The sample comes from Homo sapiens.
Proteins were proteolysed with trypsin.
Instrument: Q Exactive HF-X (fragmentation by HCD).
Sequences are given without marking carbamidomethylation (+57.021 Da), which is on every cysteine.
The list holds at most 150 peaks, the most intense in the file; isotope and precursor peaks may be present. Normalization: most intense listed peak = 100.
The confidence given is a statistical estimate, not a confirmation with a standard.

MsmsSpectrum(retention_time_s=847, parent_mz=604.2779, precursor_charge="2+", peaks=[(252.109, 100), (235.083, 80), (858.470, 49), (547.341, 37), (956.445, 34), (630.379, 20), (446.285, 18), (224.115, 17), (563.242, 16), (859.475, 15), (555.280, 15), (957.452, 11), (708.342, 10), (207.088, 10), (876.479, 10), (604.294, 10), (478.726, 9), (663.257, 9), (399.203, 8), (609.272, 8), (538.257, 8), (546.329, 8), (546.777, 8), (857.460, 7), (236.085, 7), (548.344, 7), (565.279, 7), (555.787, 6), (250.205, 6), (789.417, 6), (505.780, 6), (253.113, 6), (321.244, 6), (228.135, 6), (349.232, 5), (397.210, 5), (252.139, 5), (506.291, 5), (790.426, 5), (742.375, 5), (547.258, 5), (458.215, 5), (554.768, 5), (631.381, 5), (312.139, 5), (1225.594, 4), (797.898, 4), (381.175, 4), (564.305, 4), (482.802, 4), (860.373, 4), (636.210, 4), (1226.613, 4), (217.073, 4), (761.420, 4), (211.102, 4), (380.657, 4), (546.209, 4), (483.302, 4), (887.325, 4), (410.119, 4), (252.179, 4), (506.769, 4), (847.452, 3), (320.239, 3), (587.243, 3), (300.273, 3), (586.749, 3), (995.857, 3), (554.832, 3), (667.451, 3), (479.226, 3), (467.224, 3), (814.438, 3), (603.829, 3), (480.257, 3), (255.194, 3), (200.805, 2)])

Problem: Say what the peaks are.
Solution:
| m/z | ion |
|---|---|
| 250.205 | y2 |
| 321.244 | y3 |
| 547.341 | y5 |
| 956.445 | y8 |
| 478.726 | y8++ |
| 547.258 | y9++ |
| 252.109 | b2 |
| 887.325 | b7 |
| 630.379 | y6-H3PO4 |
| 761.420 | y7-H3PO4 |
| 858.470 | y8-H3PO4 |
| 538.257 | y9-H2O++ |
| 235.083 | b2-NH3 |
| 563.242 | b5-H3PO4 |
| 860.373 | b8-H3PO4 |
| 224.115 | a2 |
| 555.280 | precursor-H3PO4++ |
| 397.210 | internal PEAV |
| 636.210 | internal PMT[Phospho]PE |
| 236.085 | b2-NH3 isotope |
| 253.113 | b2 isotope |
| 479.226 | y8++ isotope |
| 548.344 | y5 isotope |
| 555.787 | precursor-H3PO4++ isotope |
| 631.381 | y6-H3PO4 isotope |
| 859.475 | y8-H3PO4 isotope |
| 957.452 | y8 isotope |

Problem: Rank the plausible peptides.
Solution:
- NHPMT[Phospho]PEAVK[Label:2H(4)], probability 99%